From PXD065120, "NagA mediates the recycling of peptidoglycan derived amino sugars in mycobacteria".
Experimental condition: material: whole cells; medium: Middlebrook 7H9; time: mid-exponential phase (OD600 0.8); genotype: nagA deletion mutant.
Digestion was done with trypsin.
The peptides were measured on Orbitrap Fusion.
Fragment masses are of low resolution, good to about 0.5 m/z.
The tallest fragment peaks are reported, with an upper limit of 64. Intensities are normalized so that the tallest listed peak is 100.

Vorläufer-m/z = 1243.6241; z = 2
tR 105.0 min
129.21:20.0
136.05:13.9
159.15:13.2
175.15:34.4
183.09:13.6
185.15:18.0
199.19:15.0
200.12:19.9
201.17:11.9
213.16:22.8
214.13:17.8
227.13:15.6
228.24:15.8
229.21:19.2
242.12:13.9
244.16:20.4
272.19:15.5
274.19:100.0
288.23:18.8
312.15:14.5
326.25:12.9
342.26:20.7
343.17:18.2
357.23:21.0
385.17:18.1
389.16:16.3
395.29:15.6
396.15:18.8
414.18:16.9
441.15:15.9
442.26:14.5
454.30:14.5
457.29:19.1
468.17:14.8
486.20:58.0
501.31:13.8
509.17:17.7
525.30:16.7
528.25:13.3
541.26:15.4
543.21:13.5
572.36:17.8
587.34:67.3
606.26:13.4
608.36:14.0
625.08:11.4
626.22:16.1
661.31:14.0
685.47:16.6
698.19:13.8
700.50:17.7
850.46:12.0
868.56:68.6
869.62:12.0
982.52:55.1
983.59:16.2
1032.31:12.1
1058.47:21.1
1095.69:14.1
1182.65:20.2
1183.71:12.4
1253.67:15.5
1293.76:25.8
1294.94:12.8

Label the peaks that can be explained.
175.15 is y1 +R; 274.19 is y2 +V; 389.16 is y3 +D; 486.20 is y4 +P; 587.34 is y5 +T; 700.50 is y6 +L; 868.56 is y8 +PA; 982.52 is y9 +N; 1095.69 is y10 +I; 1182.65 is y11 +S; 1253.67 is y12 +A; 214.13 is b3 +GVG; 442.26 is b5 +LD; 626.22 is b7 +AL; 850.46 is y8-H2O; 608.36 is b7-H2O; 129.21 is a2; 414.18 is a5; 1058.47 is a11; 869.62 is y8 iso1; 983.59 is y9 iso1; 1183.71 is y11 iso1

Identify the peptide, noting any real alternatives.
GVGLDALTDDEFASINPALTPDVR - 0.99

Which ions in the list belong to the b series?
b3, b5 and b7.

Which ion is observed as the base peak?
What appears at m/z 274.19 is y2, namely the last 2 residues (VR), charge 1+.

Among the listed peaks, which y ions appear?
y1, y2, y3, y4, y5, y6, y8, y9, y10, y11 and y12.

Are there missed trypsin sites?
No.